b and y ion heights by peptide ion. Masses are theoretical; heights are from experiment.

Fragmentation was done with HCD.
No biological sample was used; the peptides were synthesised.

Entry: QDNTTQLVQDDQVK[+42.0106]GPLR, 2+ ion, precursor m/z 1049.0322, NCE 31
175.119 10 "y1"
244.093 9 "b2"
358.136 6 "b3"
385.256 9 "y3"
442.277 47 "y4"
459.183 7 "b4"
560.231 6 "b5"
612.383 30 "y5"
688.290 6 "b6"
711.451 11 "y6"
801.374 2 "b7"
839.510 24 "y7"
900.442 2 "b8"
954.537 29 "y8"
1069.564 40 "y9"
1197.622 100 "y10"
1296.691 81 "y11"
1409.775 49 "y12"
1537.833 16 "y13"
1638.881 13 "y14"

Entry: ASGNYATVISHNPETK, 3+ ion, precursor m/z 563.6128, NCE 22
147.113 2 "y1"
159.076 25 "b2"
248.160 6 "y2"
330.141 5 "b4"
406.698 2 "y7^2+"
463.241 3 "y8^2+"
474.256 3 "y4"
493.204 5 "b5"
512.775 2 "y9^2+"
588.299 2 "y5"
598.817 39 "y11^2+"
680.349 28 "y12^2+"
721.339 3 "b14^2+"
725.358 2 "y6"
737.370 14 "y13^2+"
764.357 1 "b8"
765.881 100 "y14^2+"
809.397 38 "y15^2+"
812.390 5 "y7"
925.474 3 "y8"
1125.590 1 "y10"

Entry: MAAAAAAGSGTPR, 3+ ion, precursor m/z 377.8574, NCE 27
175.119 41 "y1"
203.085 59 "b2"
272.172 38 "y2"
274.122 50 "b3"
323.169 21 "y7^2+"
345.159 47 "b4"
394.206 12 "y9^2+"
416.196 97 "b5"
430.241 47 "y4"
487.233 100 "b6"
517.273 41 "y5"
574.294 88 "y6"
645.331 18 "y7"
716.369 15 "y8"

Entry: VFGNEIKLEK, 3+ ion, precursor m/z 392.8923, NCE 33
147.113 78 "y1"
247.144 13 "b2"
276.155 44 "y2"
304.166 2 "b3"
315.713 4 "y5^2+"
380.234 5 "y6^2+"
389.239 89 "y3"
418.208 2 "b4"
437.256 24 "y7^2+"
465.766 55 "y8^2+"
517.334 100 "y4"
539.301 26 "y9^2+"
630.419 69 "y5"
759.461 49 "y6"
873.504 25 "y7"
930.525 54 "y8"

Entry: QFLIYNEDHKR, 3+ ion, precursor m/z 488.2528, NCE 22
175.119 3 "y1"
220.640 5 "y3^2+"
276.134 5 "b2"
278.154 1 "y4^2+"
389.218 2 "b3"
399.696 9 "y6^2+"
440.273 2 "y3"
481.228 100 "y7^2+"
537.770 47 "y8^2+"
555.300 2 "y4"
594.312 35 "y9^2+"
667.846 6 "y10^2+"
684.342 1 "y5"
798.385 1 "y6"

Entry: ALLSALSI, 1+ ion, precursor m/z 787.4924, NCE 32
185.128 60 "b2"
219.134 28 "y2"
298.213 35 "b3"
332.218 15 "y3"
385.245 47 "b4"
456.282 100 "b5"
569.366 21 "b6"

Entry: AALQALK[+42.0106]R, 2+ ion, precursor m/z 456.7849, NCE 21
143.081 15 "b2"
175.119 12 "y1"
256.166 27 "b3"
329.206 18 "y5^2+"
345.224 14 "y2"
384.224 17 "b4"
385.748 100 "y6^2+"
421.266 9 "y7^2+"
455.261 12 "b5"
458.309 34 "y3"
529.346 91 "y4"
568.345 4 "b6"
657.404 78 "y5"
738.451 4 "b7"
770.488 22 "y6"
841.525 2 "y7"